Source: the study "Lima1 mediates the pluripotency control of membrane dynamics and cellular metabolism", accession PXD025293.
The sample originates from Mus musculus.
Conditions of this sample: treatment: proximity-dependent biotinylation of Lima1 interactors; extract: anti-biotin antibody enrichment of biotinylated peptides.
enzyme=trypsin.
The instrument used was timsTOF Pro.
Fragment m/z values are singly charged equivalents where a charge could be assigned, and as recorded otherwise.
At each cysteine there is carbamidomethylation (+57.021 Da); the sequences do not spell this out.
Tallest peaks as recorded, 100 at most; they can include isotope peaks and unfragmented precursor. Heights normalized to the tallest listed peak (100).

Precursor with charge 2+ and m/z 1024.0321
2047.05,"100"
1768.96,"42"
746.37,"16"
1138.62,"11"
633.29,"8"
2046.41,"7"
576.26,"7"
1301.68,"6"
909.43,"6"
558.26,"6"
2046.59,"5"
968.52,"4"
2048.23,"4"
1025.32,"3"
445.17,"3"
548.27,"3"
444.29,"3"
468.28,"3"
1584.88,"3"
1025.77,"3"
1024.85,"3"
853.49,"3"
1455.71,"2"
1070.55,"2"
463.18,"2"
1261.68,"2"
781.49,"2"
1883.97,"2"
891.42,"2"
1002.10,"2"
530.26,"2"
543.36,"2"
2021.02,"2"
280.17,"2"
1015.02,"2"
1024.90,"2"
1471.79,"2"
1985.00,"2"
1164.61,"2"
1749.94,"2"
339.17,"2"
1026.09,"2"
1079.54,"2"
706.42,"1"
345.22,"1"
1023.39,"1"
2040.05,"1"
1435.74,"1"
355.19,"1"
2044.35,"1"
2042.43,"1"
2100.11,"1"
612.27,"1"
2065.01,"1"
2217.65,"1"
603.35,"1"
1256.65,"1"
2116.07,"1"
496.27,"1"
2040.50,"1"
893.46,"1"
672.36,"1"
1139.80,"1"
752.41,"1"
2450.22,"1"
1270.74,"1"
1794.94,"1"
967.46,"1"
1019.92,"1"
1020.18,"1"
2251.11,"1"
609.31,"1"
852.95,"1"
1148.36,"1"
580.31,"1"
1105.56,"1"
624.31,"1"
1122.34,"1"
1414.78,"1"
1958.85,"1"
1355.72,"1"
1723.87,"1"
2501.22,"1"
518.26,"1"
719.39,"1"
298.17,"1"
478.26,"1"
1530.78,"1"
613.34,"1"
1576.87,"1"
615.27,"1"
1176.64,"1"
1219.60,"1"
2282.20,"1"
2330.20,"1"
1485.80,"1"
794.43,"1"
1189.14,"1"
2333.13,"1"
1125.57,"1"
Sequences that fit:
  YDPSIGIYGLDFYVVLGR (confident, 99%)
Modified residues: none; Molecular formula: C98H143N21O27; Monoisotopic mass: 2046.0462 Da; Precursor mass error: +1.7 ppm; Intensity explained: 71%; Protein: Large ribosomal subunit protein uL5 (Rpl11, Q9CXW4); Protein positions: 119-136; Protein's organism: Mus musculus; Measured neutral mass: 2046.050 Da; Residues the ladder does not order: P3-S4, G9-L10, L16-R18
What each peak is: 280.17 = PSI-H2O internal | 298.17 = PSI internal | 345.22 = y3 | 444.29 = y4 | 445.17 = b4-H2O | 463.18 = b4 | 468.28 = PSIGI internal | 543.36 = y5 | 548.27 = a5 | 558.26 = b5-H2O | 576.26 = b5 | 615.27 = b6-H2O | 633.29 = b6 | 706.42 = y6 | 746.37 = b7 | 853.49 = y7 | 891.42 = b8-H2O | 909.43 = b8 | 968.52 = y8 | 1015.02 = p-H2O^2 | 1079.54 = b10 | 1138.62 = y10 | 1301.68 = y11 | 1414.78 = y12 | 1471.79 = y13 | 1584.88 = y14 | 1768.96 = y16 | 1883.97 = y17 | 2047.05 = p